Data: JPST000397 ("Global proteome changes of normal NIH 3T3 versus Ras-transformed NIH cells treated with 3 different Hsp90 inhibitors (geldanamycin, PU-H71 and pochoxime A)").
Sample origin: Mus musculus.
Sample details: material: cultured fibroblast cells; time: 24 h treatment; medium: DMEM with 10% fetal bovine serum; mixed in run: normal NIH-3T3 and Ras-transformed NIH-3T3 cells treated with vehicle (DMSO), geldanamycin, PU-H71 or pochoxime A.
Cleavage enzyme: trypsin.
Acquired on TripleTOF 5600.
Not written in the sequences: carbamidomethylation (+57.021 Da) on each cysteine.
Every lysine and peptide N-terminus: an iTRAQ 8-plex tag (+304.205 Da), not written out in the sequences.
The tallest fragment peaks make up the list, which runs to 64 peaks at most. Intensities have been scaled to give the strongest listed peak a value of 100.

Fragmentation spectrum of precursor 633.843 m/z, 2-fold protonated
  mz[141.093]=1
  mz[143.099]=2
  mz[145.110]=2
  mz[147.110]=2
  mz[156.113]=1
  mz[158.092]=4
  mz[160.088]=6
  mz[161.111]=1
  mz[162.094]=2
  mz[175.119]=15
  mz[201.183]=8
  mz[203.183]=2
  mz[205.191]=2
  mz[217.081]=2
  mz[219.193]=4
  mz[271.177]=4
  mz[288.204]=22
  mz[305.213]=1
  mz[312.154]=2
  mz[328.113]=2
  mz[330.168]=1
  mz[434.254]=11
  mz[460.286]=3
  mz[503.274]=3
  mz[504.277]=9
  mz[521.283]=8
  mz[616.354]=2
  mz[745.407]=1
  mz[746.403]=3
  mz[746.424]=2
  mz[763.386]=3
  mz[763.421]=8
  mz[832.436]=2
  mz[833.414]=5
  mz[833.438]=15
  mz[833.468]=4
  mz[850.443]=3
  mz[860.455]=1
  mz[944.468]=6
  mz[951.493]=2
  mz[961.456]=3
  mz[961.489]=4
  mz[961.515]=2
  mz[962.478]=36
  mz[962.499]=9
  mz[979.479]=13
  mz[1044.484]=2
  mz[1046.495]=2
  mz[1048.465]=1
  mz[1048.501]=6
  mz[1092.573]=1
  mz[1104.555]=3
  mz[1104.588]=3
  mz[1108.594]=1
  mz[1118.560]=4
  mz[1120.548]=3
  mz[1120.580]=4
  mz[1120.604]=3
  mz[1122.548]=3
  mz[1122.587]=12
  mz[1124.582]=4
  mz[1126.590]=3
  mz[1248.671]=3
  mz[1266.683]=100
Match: ESIESEIR
Assignment confidence: almost certain, 99%
Modifications: only the fixed ones
Molecular formula: C46[13C]7H91N14[15N]O20
Calculated monoisotopic mass: 1265.6770 Da
Share of listed intensity explained: 58%
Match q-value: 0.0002
From protein: Transitional endoplasmic reticulum ATPase (Vcp, Q01853)
Taxon: Mus musculus
Precursor neutral mass: 1265.671 Da
Order not shown by the fragments: I3-E4
Fragment ions:
m/z 158.092: y1-NH3+
m/z 175.119: y1+
m/z 271.177: y2-NH3+
m/z 288.204: y2+
m/z 305.213: intact tag
m/z 312.154: SIE-H2O internal
m/z 330.168: SIE internal
m/z 434.254: b1+
m/z 503.274: b2-H2O+
m/z 504.277: y4+
m/z 521.283: b2+
m/z 616.354: b3-H2O+
m/z 745.407: b4-H2O+
m/z 746.403: y6+
m/z 763.421: b4+
m/z 832.436: b5-H2O+
m/z 833.438: y7+
m/z 850.443: b5+
m/z 951.493: a6+
m/z 961.489: b6-H2O+
m/z 979.479: b6+
m/z 1092.573: b7+
m/z 1266.683: precursor+